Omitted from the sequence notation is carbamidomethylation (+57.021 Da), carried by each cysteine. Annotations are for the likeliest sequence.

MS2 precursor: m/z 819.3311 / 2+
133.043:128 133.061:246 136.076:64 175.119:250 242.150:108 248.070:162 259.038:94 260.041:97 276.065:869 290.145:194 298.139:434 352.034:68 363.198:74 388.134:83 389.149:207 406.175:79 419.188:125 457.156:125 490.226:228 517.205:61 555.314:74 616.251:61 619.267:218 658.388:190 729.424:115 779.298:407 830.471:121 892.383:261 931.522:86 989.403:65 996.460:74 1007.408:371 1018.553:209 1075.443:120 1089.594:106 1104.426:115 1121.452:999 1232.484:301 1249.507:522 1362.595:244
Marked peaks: 175.119 (y1), 290.145 (y2), 419.188 (y3), 490.226 (y4), 619.267 (y5), 779.298 (y6), 892.383 (y7), 1007.408 (y8), 1121.452 (y9), 1249.507 (y10), 1362.595 (y11), 276.065 (b2), 389.149 (b3), 517.205 (b4), 989.403 (y8-H2O), 1104.426 (y9-NH3), 1232.484 (y10-NH3), 616.251 (y10-H2O++), 248.070 (a2), 242.150 (int(LQ)), 133.043 (C(cam) immonium)
Peptide candidates:
1) DCLQNS(+27.99)LCEAEDR	0.90
Modifications: formylation on S6 | Formula: C62H100N20O28S2 | Precursor error: +1.2 ppm | Intensity explained: 71% | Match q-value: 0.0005

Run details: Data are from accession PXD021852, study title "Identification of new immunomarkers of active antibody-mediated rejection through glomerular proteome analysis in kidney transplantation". The sample derives from Homo sapiens. Digestion was done with trypsin. The mass spectrometer used for acquisition was Orbitrap Fusion Lumos.